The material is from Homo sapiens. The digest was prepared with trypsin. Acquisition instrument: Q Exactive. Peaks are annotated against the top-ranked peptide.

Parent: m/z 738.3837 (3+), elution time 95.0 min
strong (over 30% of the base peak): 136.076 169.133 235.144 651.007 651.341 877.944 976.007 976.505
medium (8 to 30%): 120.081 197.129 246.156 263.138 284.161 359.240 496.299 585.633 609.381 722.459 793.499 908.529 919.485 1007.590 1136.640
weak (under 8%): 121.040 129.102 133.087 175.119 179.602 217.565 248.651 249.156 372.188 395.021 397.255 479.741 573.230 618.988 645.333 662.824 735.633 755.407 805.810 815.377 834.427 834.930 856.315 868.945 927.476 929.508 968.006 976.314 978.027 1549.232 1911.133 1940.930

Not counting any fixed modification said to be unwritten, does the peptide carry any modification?
Yes. Reportable: carbamidomethylation on C6 and a diglycine remnant of ubiquitin on K8.

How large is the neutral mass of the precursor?
By the relation M = (m/z − 1.00728) × 3, M is 2212.129 Da.

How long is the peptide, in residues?
It has 18 residues.

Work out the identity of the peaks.
175.119 -> y1 +R, 246.156 -> y2 +A, 359.240 -> y3 +L, 496.299 -> y4 +H, 248.651 -> y4^2+, 609.381 -> y5 +L, 722.459 -> y6 +L, 793.499 -> y7 +A, 397.255 -> y7^2+, 908.529 -> y8 +D, 1007.590 -> y9 +V, 1136.640 -> y10 +E, 834.427 -> y13^2+ +C[Carbamidomethyl]EK[GG], 877.944 -> y14^2+ +S, 927.476 -> y15^2+ +V, 976.007 -> y16^2+ +P, 651.007 -> y16^3+, 263.138 -> b2 +YV, 868.945 -> y14-18^2+, 235.144 -> a2, 169.133 -> int(VP-28), 197.129 -> int(VP), 284.161 -> int(PVS), 372.188 -> int(EK[GG]), 573.230 -> int(PVSC[Carbamidomethyl]E), 136.076 -> imm. Y, 651.341 -> y16^3+ 13C, 834.930 -> y13^2+ 13C, 976.505 -> y16^2+ 13C

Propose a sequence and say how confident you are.
YVPVSC[Carbamidomethyl]EK[GG]EVDALLHLAR, very strong, 99%